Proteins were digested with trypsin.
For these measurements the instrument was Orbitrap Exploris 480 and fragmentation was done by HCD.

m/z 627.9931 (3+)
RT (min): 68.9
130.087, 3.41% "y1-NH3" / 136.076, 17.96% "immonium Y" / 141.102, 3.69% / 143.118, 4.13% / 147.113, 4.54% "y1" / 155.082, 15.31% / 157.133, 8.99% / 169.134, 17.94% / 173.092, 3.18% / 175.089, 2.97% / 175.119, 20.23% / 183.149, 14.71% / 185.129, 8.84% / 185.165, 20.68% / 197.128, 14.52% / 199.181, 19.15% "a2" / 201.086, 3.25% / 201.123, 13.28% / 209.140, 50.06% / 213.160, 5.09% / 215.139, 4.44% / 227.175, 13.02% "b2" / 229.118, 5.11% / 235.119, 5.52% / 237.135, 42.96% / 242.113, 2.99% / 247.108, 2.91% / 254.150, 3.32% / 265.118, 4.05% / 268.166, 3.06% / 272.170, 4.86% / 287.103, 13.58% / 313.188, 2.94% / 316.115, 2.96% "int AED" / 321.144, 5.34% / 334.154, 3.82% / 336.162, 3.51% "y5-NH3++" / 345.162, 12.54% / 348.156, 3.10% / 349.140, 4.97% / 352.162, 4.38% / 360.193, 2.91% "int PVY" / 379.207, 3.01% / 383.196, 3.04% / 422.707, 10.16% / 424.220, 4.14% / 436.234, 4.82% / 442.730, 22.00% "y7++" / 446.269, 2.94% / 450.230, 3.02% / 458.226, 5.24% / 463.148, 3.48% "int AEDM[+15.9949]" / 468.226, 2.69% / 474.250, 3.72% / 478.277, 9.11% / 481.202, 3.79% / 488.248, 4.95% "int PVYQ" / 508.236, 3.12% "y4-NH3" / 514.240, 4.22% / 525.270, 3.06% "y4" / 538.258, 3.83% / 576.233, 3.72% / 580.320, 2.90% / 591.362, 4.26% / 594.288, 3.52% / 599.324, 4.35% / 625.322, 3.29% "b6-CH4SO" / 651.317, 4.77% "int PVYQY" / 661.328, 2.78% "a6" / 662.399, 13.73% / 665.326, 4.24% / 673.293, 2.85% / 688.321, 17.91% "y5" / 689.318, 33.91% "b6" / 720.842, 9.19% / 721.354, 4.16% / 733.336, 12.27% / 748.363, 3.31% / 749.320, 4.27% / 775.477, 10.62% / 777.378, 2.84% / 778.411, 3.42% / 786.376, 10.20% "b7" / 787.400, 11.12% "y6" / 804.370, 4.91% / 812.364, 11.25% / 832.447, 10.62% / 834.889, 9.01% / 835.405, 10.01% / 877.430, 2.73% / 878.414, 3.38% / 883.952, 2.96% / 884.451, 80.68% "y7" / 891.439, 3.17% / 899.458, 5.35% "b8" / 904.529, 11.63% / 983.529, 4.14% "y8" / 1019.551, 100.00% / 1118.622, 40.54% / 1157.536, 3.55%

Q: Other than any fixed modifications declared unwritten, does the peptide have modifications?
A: Yes, the peptide bears oxidation on M6.

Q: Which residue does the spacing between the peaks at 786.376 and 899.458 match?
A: Gap 113.082: leucine or isoleucine (L/I), residue mass 113.084.

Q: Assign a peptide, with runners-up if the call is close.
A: ILAEDM[+15.9949]PLVPVYQYSK
Probability: 0.99
Probable co-eluting peptide: HVDELAIVFGR, charge 2, m/z 628.34; its peaks: y1 175.119, b2 237.135, b3 352.162, y3 379.207, y4 478.277, b4 481.202, y5 591.362, b5 594.288, y6 662.399, b6 665.326, b7 778.411, y8 904.529, y9 1019.551, y10 1118.622